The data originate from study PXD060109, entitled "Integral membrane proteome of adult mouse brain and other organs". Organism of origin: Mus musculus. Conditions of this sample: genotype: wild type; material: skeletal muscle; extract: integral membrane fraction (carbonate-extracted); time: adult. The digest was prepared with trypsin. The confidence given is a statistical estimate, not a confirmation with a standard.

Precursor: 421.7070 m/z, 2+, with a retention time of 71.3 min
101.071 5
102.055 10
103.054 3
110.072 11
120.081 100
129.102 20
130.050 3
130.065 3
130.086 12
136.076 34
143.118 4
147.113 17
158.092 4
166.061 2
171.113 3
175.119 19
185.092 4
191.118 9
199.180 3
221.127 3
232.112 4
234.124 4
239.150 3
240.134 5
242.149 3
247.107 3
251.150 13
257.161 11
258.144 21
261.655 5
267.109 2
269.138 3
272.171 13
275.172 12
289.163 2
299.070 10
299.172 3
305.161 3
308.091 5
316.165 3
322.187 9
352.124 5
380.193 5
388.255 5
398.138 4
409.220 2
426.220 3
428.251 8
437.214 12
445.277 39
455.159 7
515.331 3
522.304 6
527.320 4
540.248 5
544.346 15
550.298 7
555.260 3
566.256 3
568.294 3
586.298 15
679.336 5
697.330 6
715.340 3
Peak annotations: y1 at 147.113; y2 at 275.172; y3 at 388.255; y4 at 445.277; y5 at 544.346; b2 at 299.070; b3 at 398.138; b4 at 455.159; y1-H2O at 129.102; y1-NH3 at 130.086; y2-H2O at 257.161; y2-NH3 at 258.144; y4-NH3 at 428.251; y5-NH3 at 527.320; internal-GL-CO at 143.118; internal-GL at 171.113; internal-LQ at 242.149; internal-GLQ at 299.172; internal-C(triox)VG at 308.091; imm. Q at 101.071; imm. F at 120.081
Top candidate: FC(triox)VGLQK
Posterior probability: 90%
PTMs: trioxidation on C2
Molecular formula: C36H59N9O12S
Theoretical neutral mass: 841.4004 Da
Precursor mass error: -1.1 ppm
Intensity explained: 54%
From protein: Creatine kinase M-type (Ckm, P07310)
Measured neutral mass: 841.399 Da
Residues whose order the peaks leave open: F1-C2